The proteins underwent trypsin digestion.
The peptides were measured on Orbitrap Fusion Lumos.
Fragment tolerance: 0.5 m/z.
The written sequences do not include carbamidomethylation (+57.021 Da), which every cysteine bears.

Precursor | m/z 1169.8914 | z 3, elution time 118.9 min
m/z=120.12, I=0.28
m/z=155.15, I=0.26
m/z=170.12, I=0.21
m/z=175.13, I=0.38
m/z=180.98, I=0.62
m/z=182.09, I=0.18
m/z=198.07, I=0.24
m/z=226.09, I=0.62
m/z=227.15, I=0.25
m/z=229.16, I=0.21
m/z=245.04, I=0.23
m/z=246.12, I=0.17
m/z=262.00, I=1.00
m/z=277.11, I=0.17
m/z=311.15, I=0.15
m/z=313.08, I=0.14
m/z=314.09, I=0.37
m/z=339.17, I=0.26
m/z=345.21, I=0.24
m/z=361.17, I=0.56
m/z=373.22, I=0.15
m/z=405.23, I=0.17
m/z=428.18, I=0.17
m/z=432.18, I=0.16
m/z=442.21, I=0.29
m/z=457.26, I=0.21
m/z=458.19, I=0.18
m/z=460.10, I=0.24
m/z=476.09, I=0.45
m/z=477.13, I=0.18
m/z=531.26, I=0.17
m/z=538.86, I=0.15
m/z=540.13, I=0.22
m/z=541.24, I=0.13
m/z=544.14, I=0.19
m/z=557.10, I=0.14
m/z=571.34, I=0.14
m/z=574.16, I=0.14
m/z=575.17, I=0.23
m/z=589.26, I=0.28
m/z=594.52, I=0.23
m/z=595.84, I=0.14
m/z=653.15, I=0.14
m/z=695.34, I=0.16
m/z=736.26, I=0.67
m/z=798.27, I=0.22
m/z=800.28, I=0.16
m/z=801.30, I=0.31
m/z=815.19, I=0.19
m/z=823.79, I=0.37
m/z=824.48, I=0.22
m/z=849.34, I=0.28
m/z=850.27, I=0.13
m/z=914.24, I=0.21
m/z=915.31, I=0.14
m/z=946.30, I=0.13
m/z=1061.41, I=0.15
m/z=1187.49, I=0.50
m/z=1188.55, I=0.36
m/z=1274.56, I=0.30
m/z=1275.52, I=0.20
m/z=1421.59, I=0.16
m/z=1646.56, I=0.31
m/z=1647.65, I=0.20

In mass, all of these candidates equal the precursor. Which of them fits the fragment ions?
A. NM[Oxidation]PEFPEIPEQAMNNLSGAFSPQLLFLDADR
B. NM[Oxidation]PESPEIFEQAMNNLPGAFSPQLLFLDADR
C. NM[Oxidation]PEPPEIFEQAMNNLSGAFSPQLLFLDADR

B

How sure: secure
Fragment annotation: 120.12: immonium F; 175.13: y1+; 180.98: y3++; 262.00: b2+; 361.17: y3+; 460.10: a4+; 476.09: y4+; 477.13: y4+ iso1; 531.26: b9++; 557.10: b5-H2O+; 575.17: b5+; 589.26: y5+; 594.52: y10++; 595.84: b10++; 695.34: b12++; 736.26: y6+; 801.30: b7+; 823.79: y15++; 849.34: y7+; 850.27: y7+ iso1; 914.24: b8+; 915.31: b8+ iso1; 1061.41: b9+; 1187.49: y10+; 1188.55: y10+ iso1; 1274.56: y11+; 1275.52: y11+ iso1; 1421.59: y12+; 1646.56: y15+; 1647.65: y15+ iso1